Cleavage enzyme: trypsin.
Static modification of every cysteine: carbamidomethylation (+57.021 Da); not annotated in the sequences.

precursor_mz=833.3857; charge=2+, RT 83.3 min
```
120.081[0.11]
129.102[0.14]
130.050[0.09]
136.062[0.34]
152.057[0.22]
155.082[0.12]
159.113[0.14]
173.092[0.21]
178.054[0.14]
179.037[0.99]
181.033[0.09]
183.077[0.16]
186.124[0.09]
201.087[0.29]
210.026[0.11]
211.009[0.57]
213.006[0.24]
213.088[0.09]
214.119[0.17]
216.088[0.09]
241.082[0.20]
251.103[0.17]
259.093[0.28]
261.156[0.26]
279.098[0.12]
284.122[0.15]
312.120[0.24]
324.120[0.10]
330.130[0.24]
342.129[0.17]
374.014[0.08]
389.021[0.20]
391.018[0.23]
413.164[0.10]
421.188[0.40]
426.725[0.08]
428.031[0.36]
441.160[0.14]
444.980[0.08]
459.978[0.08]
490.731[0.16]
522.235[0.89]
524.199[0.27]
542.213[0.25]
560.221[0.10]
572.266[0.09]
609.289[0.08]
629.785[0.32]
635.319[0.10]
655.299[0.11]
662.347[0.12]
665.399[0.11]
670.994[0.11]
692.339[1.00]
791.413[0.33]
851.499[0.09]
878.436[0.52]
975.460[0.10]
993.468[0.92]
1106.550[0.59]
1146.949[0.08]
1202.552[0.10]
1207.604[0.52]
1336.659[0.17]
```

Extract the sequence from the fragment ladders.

The precursor is at m/z 833.3857, its charge is 2+, and its neutral mass is 1664.757 Da.

Here is the y series, read from the C-terminus and starting from water plus a proton (19.018):
y2 261.156: +242.138 = a gap that could be E + L/I, or K + N
y3 421.188: +160.032 = C(+57.02)
y4 522.235: +101.047 = T
y5 635.319: +113.084 = L/I
y6 692.339: +57.020 = G
y7 791.413: +99.074 = V
y8 878.436: +87.023 = S
y9 993.468: +115.032 = D
y10 1106.550: +113.082 = L/I
y11 1207.604: +101.054 = T
Difference between MH+ and the last y ion: 458.16 = a stretch of undetermined residues

From the N-terminus, the b series, with one proton (1.007) as its origin:
b2 201.087: +200.080 = a gap that could be A + E
b3 330.130: +129.043 = E
b5 560.221: +230.091 = a gap that could be E + T, or M + V

Joining the ladders at b 330.130 and y 1207.604: 129.04 = E

From these steps alone: <gap 200.080>EETLDSVGLTC<gap 242.138>. Leu and Ile weigh the same, so both are written L.

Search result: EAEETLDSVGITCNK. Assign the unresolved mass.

EA accounts for the 200.080 gap (calc. 200.080).
NK accounts for the 242.138 gap (calc. 242.138).
Peptide mass: 1664.756 Da (calculated).

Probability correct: 0.99
Fragment matches: 129.102 = y1-H2O, 173.092 = a2, 183.077 = b2-H2O, 201.087 = b2, 241.082 = internal-EE-H2O, 259.093 = internal-EE, 261.156 = y2, 312.120 = b3-H2O, 330.130 = b3, 421.188 = y3, 441.160 = b4-H2O, 522.235 = y4, 542.213 = b5-H2O, 560.221 = b5, 635.319 = y5, 655.299 = b6-H2O, 692.339 = y6, 791.413 = y7, 878.436 = y8, 975.460 = y9-H2O, 993.468 = y9, 1106.550 = y10, 1207.604 = y11